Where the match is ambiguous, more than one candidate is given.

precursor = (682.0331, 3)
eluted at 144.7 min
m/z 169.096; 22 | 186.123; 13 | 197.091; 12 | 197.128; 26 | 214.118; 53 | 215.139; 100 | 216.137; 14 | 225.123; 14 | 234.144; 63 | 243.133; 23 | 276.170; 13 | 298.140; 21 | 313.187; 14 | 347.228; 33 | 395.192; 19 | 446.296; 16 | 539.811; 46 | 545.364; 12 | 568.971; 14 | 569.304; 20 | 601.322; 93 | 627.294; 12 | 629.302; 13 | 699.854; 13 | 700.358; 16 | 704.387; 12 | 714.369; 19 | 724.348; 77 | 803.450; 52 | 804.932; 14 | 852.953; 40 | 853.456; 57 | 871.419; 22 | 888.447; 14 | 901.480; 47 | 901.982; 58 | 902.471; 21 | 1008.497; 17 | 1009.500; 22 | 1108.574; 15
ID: ELPPAELTDFKEEVVLSK
P(correct): 99%
Modified residues: none
Chemical formula: C93H150N20O31
Calculated mass: 2043.0776 Da
Mass error: -0.1 ppm
Share of listed intensity explained: 67%
Protein: Outer membrane protein assembly factor BamB (bamB, Q9HXJ7)
Residues: 26-43
Taxon: Pseudomonas aeruginosa
Observed mass: 2043.077 Da
Annotated peaks:
mz,ion
169.096,internal PA
215.139,a2
225.123,b2-H2O
234.144,y2
243.133,b2
276.170,internal FK
298.140,internal PAE
347.228,y3
395.192,internal PPAE
446.296,y4
539.811,y9++
545.364,y5
568.971,y15+++
569.304,y15+++ isotope
601.322,y16+++
627.294,internal PAELTD
704.387,y12++
803.450,y7
852.953,y15++
853.456,y15++ isotope
901.480,y16++
901.982,y16++ isotope

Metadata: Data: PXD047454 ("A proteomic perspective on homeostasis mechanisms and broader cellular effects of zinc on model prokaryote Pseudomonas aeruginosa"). The sample material stems from Pseudomonas aeruginosa PAO1. The digestion used trypsin. The data come from Q Exactive.